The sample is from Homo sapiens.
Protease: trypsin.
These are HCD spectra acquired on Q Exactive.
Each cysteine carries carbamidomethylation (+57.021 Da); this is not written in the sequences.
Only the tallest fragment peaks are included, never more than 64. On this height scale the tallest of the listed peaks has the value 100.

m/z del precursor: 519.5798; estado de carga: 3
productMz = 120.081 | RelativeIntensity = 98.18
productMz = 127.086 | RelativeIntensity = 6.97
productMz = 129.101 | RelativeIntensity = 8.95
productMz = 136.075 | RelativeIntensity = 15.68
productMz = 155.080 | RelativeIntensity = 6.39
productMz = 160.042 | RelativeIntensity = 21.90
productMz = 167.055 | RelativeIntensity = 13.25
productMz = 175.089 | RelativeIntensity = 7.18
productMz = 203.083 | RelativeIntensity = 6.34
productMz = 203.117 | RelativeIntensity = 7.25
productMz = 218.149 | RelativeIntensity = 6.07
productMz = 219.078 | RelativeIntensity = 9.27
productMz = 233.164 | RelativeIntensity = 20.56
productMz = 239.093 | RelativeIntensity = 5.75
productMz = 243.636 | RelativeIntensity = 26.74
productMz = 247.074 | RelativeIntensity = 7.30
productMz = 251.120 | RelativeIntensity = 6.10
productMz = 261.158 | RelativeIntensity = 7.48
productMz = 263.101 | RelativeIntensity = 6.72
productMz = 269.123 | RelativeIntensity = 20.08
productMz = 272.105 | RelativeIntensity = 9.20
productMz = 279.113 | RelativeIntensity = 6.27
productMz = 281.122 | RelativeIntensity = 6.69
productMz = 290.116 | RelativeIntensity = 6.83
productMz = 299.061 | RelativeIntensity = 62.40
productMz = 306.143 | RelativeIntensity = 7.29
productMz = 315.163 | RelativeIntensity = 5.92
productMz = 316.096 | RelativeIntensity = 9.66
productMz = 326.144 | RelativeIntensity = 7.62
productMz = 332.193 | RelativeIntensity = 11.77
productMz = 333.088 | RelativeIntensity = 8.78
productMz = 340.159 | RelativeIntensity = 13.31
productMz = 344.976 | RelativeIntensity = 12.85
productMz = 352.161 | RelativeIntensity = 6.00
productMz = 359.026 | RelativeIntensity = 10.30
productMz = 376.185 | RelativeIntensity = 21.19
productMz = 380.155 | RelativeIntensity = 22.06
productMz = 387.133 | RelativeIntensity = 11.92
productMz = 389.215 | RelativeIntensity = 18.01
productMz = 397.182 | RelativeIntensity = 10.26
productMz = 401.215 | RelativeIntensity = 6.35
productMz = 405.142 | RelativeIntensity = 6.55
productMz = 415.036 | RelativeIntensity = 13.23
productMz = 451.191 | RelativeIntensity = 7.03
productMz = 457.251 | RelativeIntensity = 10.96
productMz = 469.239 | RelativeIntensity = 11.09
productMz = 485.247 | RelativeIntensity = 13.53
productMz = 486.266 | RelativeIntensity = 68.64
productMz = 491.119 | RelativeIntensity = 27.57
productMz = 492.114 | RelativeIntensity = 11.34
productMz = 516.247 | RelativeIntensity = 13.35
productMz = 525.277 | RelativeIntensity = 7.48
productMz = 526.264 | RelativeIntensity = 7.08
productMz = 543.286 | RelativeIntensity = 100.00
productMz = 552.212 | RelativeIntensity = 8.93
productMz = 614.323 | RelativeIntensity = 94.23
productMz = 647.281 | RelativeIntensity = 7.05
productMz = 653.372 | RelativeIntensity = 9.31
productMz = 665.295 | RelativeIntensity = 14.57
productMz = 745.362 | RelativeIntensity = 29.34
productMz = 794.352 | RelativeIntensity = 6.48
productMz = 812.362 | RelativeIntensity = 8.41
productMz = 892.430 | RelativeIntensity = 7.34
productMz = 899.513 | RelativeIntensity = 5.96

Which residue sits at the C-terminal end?
Residue: lysine (K).

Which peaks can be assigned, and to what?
{"543.286": "y6", "120.081": "Imm-F", "614.323": "y7", "486.266": "y5", "745.362": "y8", "243.636": "y5++", "376.185": "b3", "233.164": "a2", "269.123": "int PGN", "389.215": "y4", "665.295": "b6", "340.159": "int PGNA", "332.193": "y3", "469.239": "y5-NH3", "219.078": "int MS", "272.105": "int MSA-H2O", "129.101": "y1-H2O", "812.362": "b7", "326.144": "int GPGN", "261.158": "b2", "892.430": "y9", "247.074": "int DM", "306.143": "int SAF", "175.089": "int MA-CO", "526.264": "y6-NH3", "647.281": "b6-H2O", "127.086": "int GP-CO", "290.116": "int MSA", "263.101": "int FD", "405.142": "int DMSA", "794.352": "b7-H2O", "155.080": "int GP", "203.083": "int MA", "279.113": "int FM", "251.120": "int FM-CO", "218.149": "y2", "315.163": "y3-NH3"}

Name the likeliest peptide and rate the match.
- LFDMSAFMAGPGNAK (prob. 0.99)